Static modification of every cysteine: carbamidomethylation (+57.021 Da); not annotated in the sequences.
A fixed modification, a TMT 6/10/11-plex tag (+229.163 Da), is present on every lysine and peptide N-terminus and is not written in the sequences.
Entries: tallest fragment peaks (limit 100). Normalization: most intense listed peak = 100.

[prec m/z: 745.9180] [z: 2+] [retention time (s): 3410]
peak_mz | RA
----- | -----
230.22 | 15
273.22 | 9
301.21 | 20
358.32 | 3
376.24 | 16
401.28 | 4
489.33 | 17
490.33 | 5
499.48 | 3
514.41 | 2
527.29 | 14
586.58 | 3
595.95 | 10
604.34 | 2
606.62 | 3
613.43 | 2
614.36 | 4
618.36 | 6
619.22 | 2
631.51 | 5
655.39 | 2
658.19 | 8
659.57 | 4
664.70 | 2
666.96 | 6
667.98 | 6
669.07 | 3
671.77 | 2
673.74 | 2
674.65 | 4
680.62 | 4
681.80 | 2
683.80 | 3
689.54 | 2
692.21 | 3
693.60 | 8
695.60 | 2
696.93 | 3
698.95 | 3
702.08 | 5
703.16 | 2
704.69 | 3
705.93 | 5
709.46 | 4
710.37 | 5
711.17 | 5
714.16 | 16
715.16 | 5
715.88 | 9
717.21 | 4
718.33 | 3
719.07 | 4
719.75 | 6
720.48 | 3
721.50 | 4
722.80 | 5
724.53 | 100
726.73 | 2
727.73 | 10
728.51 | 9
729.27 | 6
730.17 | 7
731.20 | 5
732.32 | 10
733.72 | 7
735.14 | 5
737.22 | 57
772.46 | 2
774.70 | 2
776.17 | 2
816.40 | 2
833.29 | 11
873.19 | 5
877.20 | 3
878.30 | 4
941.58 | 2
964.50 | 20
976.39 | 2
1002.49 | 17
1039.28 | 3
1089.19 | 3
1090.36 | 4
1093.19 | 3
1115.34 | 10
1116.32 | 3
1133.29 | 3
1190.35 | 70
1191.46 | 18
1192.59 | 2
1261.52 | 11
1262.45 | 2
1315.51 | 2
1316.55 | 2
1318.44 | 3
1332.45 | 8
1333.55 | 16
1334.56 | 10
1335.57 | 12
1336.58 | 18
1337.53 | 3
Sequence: APEMTNELK - 0.99
Modified residues: only the fixed ones; Formula: C59[13C]8H113N13[15N]2O20S; Calculated monoisotopic mass: 1489.8216 Da; Error: -0.1 ppm; Intensity explained: 38%; Cleavages seen: 7 of 8; Protein: Deoxynucleotidyltransferase terminal-interacting protein 2 (DNTTIP2, Q5QJE6); Species: Homo sapiens; Neutral mass: 1489.821 Da; Order not fixed by the main ion series: P2-E3
Peak annotations: {"y1 +K": 376.24, "y2 +L": 489.33, "y3 +E": 618.36, "y4 +N": 732.32, "y6 +MT": 964.50, "y8 +PE": 1190.35, "y8^2": 595.95, "b1 +A": 301.21, "b3 +PE": 527.29, "b4 +M": 658.19, "b7 +TNE": 1002.49, "y5-17": 816.40, "a1": 273.22, "parent-18^2": 737.22, "y2 isotope": 490.33, "y3 isotope": 619.22, "y8 isotope": 1191.46}

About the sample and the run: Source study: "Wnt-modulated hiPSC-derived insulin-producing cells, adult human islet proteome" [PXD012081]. Derived from Homo sapiens. The sample: run type: fraction series; material: hiPSC-derived pancreatic endocrine cells and adult pancreatic islets (mixed in TMT pool); extract: basic pH reversed-phase peptide fraction. Protease: trypsin. MS instrument: Orbitrap Fusion | fragmentation: CID. Expect fragment mass errors of up to 0.5 m/z.